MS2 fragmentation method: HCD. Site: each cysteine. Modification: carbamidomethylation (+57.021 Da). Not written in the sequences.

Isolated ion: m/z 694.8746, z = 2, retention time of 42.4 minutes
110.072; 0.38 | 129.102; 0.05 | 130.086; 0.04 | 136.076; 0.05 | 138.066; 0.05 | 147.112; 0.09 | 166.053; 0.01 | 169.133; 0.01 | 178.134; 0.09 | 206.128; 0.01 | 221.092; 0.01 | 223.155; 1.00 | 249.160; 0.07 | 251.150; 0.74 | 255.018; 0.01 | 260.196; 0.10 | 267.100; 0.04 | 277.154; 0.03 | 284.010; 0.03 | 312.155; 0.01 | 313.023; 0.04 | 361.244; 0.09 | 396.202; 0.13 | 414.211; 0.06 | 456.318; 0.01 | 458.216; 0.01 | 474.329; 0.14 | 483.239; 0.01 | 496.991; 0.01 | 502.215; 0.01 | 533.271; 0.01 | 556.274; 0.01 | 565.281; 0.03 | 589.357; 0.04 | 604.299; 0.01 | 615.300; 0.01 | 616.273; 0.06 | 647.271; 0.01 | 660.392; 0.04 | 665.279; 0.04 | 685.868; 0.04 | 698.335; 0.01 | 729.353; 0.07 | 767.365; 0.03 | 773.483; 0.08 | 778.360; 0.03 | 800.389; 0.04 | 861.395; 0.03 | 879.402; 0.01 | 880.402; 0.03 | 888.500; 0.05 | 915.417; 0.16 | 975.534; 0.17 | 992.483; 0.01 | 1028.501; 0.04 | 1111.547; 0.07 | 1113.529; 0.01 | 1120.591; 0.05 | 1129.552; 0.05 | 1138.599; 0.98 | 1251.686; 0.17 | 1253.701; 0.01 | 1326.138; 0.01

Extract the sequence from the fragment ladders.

The neutral mass of the precursor (m/z 694.8746, 2+) is 1387.735 Da.

Reading from the C-terminal end, the y series starts at water plus a proton (19.018):
y1 147.112: +128.094 = K
y2 260.196: +113.084 = L/I
y3 361.244: +101.048 = T
y4 474.329: +113.085 = L/I
y5 589.357: +115.028 = D
y6 660.392: +71.035 = A
y7 773.483: +113.091 = L/I
y8 888.500: +115.017 = D
y9 975.534: +87.034 = S
y10 1138.599: +163.065 = Y
y11 1251.686: +113.087 = L/I
Last y ion to whole peptide (MH+): 137.06 = H

The b ions, taken from the N-terminus, build up from a proton (1.007):
b2 251.150: +250.143 = maybe H + L/I; order not shown
b3 414.211: +163.061 = Y
b5 616.273: +202.062 = maybe A + M, or D + S; order not shown
b6 729.353: +113.080 = L/I
b7 800.389: +71.036 = A
b8 915.417: +115.028 = D
b9 1028.501: +113.084 = L/I
b10 1129.552: +101.051 = T
Interval from the last b ion to the full peptide (MH+ less H2O): 241.18 = maybe K + L/I; order not shown

Assigned peptide HIYSDLADLTLK, theoretical mass 1387.735 Da. Telling L from I takes more than these masses.

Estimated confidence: 99%
Annotated peaks: 110.072 is Imm-H; 129.102 is y1-H2O; 130.086 is y1-NH3; 136.076 is Imm-Y; 147.112 is y1; 223.155 is a2; 249.160 is IY-CO internal; 251.150 is b2; 260.196 is y2; 277.154 is IY internal; 361.244 is y3; 396.202 is b3-H2O; 414.211 is b3; 456.318 is y4-H2O; 458.216 is b8 2+; 474.329 is y4; 483.239 is b4-H2O; 556.274 is b10-H2O 2+; 565.281 is b10 2+; 589.357 is y5; 616.273 is b5; 660.392 is y6; 685.868 is prec-H2O 2+; 729.353 is b6; 773.483 is y7; 800.389 is b7; 888.500 is y8; 915.417 is b8; 975.534 is y9; 1028.501 is b9; 1111.547 is b10-H2O; 1120.591 is y10-H2O; 1129.552 is b10; 1138.599 is y10; 1251.686 is y11